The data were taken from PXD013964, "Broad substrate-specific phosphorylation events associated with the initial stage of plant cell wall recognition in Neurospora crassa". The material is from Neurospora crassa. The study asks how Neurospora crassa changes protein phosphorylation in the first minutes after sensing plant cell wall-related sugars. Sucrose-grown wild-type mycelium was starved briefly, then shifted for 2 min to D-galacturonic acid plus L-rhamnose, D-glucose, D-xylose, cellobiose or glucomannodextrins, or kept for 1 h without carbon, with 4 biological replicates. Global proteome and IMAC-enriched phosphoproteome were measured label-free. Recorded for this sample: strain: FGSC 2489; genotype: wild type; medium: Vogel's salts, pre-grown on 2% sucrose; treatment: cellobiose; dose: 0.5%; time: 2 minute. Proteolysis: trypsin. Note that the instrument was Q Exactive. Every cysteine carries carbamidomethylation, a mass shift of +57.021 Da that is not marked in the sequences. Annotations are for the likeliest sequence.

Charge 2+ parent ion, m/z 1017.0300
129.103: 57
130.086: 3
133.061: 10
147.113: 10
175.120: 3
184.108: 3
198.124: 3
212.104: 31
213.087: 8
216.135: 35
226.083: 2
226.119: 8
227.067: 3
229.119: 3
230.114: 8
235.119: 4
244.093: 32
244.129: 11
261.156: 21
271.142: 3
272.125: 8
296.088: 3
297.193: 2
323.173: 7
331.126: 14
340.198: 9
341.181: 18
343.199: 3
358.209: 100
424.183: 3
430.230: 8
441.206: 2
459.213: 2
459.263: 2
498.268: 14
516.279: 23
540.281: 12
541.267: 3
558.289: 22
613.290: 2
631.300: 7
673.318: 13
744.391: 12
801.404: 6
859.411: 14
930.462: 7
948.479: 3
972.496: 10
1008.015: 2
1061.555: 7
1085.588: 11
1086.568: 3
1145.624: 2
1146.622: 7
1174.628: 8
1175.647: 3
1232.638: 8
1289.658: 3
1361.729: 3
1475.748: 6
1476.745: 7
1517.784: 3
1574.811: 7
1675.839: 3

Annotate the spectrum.
147.113: y1+; 261.156: y2+; 358.209: y3+; 459.263: y4+; 516.279: y5+; 631.300: y6+; 744.391: y7+; 859.411: y8+; 972.496: y9+; 1085.588: y10+; 1232.638: y11+; 1475.748: y13+; 244.093: b2+; 331.126: b3+; 459.213: b4+; 558.289: b5+; 673.318: b6+; 801.404: b7+; 948.479: b8+; 1061.555: b9+; 1174.628: b10+; 1289.658: b11+; 1517.784: b13+; 1574.811: b14+; 1675.839: b15+; 129.103: y1-H2O+; 130.086: y1-NH3+; 244.129: y2-NH3+; 340.198: y3-H2O+; 341.181: y3-NH3+; 498.268: y5-H2O+; 613.290: y6-H2O+; 226.083: b2-H2O+; 227.067: b2-NH3+; 441.206: b4-H2O+; 540.281: b5-H2O+; 541.267: b5-NH3+; 930.462: b8-H2O+; 1008.015: precursor-H2O++; 184.108: int. PN-CO; 198.124: int. SK-H2O; 212.104: int. PN; 216.135: int. SK; 229.119: int. ID; 343.199: int. KVD; 430.230: int. SKVD; 1476.745: y13+ isotope

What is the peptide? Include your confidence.
#1 DQSKVDKFLIDLDGTPNK - 99%

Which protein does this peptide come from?
Enolase (emp-7, Q7RV85), residues 86 to 103.

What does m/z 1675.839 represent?
The identity of the m/z 1675.839 peak is b15+: the first 15 residues (DQSKVDKFLIDLDGT), charge 1+.

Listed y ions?
y1, y2, y3, y4, y5, y6, y7, y8, y9, y10, y11 and y13.